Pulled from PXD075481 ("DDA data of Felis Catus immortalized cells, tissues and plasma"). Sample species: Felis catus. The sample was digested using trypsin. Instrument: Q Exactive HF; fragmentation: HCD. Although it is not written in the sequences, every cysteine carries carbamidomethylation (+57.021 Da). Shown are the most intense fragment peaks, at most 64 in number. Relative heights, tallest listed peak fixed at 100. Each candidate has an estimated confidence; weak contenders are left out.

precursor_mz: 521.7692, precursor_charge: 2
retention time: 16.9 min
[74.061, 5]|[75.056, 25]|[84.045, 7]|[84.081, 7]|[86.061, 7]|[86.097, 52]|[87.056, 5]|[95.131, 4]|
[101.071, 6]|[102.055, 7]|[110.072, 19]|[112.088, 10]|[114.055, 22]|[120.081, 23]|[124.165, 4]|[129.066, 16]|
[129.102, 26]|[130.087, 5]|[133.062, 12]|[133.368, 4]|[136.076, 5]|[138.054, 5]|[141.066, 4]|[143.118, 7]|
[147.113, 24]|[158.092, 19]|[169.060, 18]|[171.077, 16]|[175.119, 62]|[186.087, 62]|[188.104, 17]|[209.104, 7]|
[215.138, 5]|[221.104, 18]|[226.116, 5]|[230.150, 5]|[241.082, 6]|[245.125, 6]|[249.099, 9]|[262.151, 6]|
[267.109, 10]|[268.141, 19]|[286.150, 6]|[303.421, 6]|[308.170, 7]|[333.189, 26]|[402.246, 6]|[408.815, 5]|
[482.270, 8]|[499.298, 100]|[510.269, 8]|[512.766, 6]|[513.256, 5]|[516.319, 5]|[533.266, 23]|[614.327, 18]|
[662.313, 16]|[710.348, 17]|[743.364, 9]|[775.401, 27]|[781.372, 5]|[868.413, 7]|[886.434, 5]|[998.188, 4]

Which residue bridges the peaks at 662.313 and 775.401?
Gap: 113.088 | Match: leucine or isoleucine (L/I) | Residue mass: 113.084

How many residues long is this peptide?
Peptide length = 9 residues.

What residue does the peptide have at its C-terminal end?
Arginine, i.e. R.

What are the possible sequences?
1. (pyro)-QRLEAEASR, probability 99%

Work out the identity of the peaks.
y1+ 175.119, y2+ 262.151, y3+ 333.189, y5+ 533.266, y6+ 662.313, y7+ 775.401, b2+ 268.141, b4+ 510.269, b6+ 710.348, b8+ 868.413, y1-NH3+ 158.092, y2-NH3+ 245.125, a1+ 84.045, a4+ 482.270, p-H2O++ 512.766, p-NH3++ 513.256, L/I immonium 86.097, Q immonium 101.071, E immonium 102.055, R-NH3 immonium 112.088

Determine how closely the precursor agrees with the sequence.
The deviation from the calculated m/z of 521.7674 is +3.4 ppm.

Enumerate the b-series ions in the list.
b2, b4, b6 and b8.

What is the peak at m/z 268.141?
The peak at m/z 268.141 is assigned to b2+, which represents the first 2 residues (QR), charge 1+.

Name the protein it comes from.
Plectin (PYGM, A0ABI7VTX6), residues 2173 to 2181.